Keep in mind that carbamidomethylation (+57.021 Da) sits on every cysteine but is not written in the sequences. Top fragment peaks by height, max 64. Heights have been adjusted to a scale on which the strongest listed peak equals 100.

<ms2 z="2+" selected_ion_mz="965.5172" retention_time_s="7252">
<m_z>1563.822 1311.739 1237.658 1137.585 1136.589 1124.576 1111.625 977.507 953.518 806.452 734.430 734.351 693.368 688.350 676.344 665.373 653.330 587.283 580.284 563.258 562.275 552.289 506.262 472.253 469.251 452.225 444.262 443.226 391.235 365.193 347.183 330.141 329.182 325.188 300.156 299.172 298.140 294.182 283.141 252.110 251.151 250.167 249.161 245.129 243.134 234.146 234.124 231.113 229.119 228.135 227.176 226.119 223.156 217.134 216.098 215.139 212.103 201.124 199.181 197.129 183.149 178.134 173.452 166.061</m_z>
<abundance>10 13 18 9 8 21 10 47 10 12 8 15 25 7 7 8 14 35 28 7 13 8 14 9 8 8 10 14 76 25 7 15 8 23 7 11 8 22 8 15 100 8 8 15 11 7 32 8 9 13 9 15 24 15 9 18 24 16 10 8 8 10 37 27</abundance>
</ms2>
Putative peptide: LHNSQIIFPNIFDPFK (confidence 99%)
Mods: none
Chemical formula: C93H136N22O23
Precursor error: +2.6 ppm
Bonds covered: 11 of 15
Protein: Choline/ethanolamine kinase (HMPREF0397_0551, D5RBG6)
Position in protein: 355-370
Taxon: Fusobacterium nucleatum
Annotation: 199.181 = internal II-CO, 212.103 = internal PN, 216.098 = internal SQ, 217.134 = internal FP-CO, 223.156 = a2, 227.176 = internal II, 228.135 = internal NI, 245.129 = internal FP, 251.151 = b2, 252.110 = internal HN, 294.182 = y2, 325.188 = internal PNI, 329.182 = internal SQI, 330.141 = internal NSQ, 347.183 = b3-H2O, 365.193 = b3, 391.235 = y3, 443.226 = internal NSQI, 452.225 = b4, 472.253 = internal IFPN, 506.262 = y4, 552.289 = a5, 562.275 = b5-H2O, 563.258 = b5-NH3, 580.284 = b5, 587.283 = internal PNIFD, 653.330 = y5, 665.373 = a6, 676.344 = b6-NH3, 693.368 = b6, 806.452 = b7, 953.518 = b8, 977.507 = y8, 1124.576 = y9, 1237.658 = y10

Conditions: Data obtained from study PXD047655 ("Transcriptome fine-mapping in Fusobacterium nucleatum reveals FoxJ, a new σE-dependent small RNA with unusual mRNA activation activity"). The sample analysed here came from Fusobacterium nucleatum subsp. nucleatum ATCC 23726. Sample details: strain: ATCC 23726; material: cells; genome: NZ_CP028109.1. Protease: trypsin. The peptide ions were fragmented by HCD; the mass spectrometer was Orbitrap Fusion.